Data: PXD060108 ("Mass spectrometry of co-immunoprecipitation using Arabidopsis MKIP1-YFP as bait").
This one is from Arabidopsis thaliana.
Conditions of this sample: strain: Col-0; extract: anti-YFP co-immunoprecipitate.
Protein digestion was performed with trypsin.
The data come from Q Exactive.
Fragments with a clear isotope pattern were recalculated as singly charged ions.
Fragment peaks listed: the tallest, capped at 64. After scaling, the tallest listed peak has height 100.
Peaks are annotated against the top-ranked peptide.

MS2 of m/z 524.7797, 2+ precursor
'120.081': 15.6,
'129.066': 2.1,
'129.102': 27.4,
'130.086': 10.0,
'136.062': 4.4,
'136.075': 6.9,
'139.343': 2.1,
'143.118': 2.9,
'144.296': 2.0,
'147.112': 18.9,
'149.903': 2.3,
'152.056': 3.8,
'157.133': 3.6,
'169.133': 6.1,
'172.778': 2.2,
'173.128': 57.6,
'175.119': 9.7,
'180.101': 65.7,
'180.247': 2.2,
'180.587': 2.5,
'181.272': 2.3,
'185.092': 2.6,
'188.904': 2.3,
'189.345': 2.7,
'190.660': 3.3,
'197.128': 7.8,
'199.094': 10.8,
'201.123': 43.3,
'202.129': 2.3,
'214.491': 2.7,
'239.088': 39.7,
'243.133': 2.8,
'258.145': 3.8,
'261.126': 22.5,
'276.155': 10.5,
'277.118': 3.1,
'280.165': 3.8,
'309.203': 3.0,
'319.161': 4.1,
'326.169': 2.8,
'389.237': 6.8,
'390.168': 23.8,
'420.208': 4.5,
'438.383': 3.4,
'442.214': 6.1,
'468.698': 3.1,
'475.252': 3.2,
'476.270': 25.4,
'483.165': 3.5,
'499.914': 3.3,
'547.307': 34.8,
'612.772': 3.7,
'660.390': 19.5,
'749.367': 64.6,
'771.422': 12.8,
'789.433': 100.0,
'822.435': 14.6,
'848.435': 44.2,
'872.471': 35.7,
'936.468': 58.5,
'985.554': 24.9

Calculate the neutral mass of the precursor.
1047.545 Da = 2 × (m/z − 1.00728).

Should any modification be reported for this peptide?
No, none to report.

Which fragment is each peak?
y(1) at 147.112 | y(3) at 319.161 | y(4) at 420.208 | y(7) at 749.367 | y(8) at 848.435 | b(2) at 201.123 | y(1)-H2O at 129.102 | y(1)-NH3 at 130.086 | a(2) at 173.128

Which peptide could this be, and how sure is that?
SLVSLETDGK (0.98)

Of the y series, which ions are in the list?
y1, y3, y4, y7 and y8.

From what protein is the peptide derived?
Phosphatidylinositol 4-kinase alpha 1 (PI4KA1, Q9SXA1), residues 367 to 376; number of other genes with the same peptide: 4.

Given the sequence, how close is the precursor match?
The calculated m/z equals 524.7797; accordingly, the error equals 0.0 ppm.